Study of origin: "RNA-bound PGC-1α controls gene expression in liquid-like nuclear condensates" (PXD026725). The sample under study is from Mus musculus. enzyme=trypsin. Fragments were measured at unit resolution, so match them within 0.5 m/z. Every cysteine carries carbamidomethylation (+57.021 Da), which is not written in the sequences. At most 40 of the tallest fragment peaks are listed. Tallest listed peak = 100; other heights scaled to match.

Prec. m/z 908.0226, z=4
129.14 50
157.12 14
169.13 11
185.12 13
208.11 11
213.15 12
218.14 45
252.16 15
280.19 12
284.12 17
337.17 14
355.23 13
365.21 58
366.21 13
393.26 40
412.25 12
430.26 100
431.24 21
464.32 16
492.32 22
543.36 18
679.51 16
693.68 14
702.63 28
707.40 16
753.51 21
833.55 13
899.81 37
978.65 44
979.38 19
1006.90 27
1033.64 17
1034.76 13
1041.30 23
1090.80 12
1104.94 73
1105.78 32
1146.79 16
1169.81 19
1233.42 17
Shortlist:
- QPALVSTPGLSIKEPVTLPTRPQVPTPAPLLPDAK (confidence 0.90)
Explained intensity: 66% | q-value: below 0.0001 | From protein: Max-binding protein MNT (Mnt, O08789) | Organism: Mus musculus | Order not shown by the fragments: Q1-V5, S6-T7, P8-I12, K13-E14, P15-L18, P19-A28, P29-L30, P32-D33, A34-K35
Peak annotations: y4 at 430.26, y21++ at 1104.94, y1-H2O at 129.14, y2 at 218.14, y28+++ at 978.65, b4-NH3 at 393.26, y17++ at 899.81, y19++ or b20-H2O++ at 1006.90, y30+++ at 1041.30, b5-NH3 at 492.32, y7 at 753.51, y4 iso1 at 431.24, y5 at 543.36, b11-H2O at 1033.64, y23++ at 1233.42, b12-H2O at 1146.79, b7-H2O at 679.51, b9-H2O at 833.55, b11-H2O iso1 at 1034.76, y4-H2O at 412.25, b3-NH3 at 280.19, b2-H2O at 208.11